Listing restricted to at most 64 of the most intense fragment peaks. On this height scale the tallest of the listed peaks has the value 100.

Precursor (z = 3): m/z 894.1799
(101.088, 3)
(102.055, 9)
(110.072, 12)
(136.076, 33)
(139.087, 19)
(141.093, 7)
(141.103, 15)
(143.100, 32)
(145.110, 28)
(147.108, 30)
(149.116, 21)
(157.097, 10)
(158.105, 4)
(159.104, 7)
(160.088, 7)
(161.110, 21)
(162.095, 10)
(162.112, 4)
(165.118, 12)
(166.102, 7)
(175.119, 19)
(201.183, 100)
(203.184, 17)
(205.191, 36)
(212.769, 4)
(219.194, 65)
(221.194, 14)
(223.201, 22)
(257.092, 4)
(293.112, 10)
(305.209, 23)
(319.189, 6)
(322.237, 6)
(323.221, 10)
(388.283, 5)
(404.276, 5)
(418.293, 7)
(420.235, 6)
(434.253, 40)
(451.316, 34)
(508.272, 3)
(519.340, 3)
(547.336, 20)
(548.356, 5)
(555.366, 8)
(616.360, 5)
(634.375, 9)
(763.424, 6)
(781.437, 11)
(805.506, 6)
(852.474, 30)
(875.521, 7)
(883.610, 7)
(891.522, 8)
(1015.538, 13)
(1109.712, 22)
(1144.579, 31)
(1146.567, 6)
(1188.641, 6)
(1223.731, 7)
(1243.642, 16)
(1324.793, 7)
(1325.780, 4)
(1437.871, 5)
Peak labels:
mz,ion
451.32,y1+ +K(itraq8)
883.61,y2+ +K(itraq8)
1109.71,y4+ +PE
555.37,y4++
1324.79,y6+ +TN
1437.87,y7+ +L
434.25,b1+ +(itraq8)-E
547.34,b2+ +I
634.38,b3+ +S
781.44,b4+ +F
852.47,b5+ +A
1015.54,b6+ +Y
1144.58,b7+ +E
1243.64,b8+ +V
616.36,b3-H2O+
763.42,b4-H2O+
519.34,a2+
102.06,E immonium
136.08,Y immonium
305.21,intact tag
Top hit: (itraq8)-EISFAYEVLTNPEK(itraq8)K(itraq8) [99%]
Mods: an iTRAQ 8-plex tag on the N-terminus, an iTRAQ 8-plex tag on K14 and an iTRAQ 8-plex tag on K15 | Calculated mass: 2679.5251 Da | Explained intensity: 34% | Precursor neutral mass: 2679.518 Da

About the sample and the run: The sample was taken from Acanthochromis polyacanthus. Cleavage enzyme: trypsin. Instrument = Q Exactive HF.